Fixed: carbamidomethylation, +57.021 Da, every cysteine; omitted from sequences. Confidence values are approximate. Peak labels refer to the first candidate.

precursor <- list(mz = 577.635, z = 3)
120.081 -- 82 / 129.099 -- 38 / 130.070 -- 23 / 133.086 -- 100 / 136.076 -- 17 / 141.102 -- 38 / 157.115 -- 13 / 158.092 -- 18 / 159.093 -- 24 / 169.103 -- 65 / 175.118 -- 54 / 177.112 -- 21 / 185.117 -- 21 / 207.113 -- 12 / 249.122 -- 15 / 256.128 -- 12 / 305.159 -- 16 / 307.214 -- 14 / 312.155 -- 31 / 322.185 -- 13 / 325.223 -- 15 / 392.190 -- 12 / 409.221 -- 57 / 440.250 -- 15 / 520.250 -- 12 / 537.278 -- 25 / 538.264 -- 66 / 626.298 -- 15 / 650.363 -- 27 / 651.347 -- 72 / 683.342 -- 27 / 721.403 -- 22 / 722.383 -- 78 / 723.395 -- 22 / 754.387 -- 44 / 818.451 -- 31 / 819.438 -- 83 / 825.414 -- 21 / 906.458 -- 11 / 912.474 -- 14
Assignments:
y1 +R	175.118
y2 +F	322.185
y3 +S	409.221
y4 +Q(+0.98)	538.264
y5 +I	651.347
y6 +A	722.383
y7 +P	819.438
y8 +S	906.458
b3 +KPV	325.223
b4 +D	440.250
b6 +WG	683.342
b7 +A	754.387
b8 +A	825.414
b9 +S	912.474
y1-17	158.092
y2-17	305.159
y3-17	392.190
y4-18	520.250
b3-18	307.214
int ASP	256.128
int PVD	312.155
imm(F)	120.081
imm(W)	159.093
Proposed peptide: KPVDWGAASPAIQ(+0.98)SFR
Probability correct: 0.95
Theoretical neutral mass: 1729.8788 Da
Explained intensity: 61%
Bond coverage: 12 of 15
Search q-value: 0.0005
Protein match: Gamma-crystallin S (Crygs, O35486)
Taxon: Mus musculus
Measured neutral mass: 1729.883 Da
Residues whose order the peaks leave open: K1-V3, W5-G6

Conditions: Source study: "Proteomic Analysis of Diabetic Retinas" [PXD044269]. The sample was sourced from Mus musculus. Sample conditions: strain: C57BL/6J; material: retina; extract: global proteome (no glycan enrichment). The sample was digested using trypsin. Instrument used: LTQ Orbitrap Velos.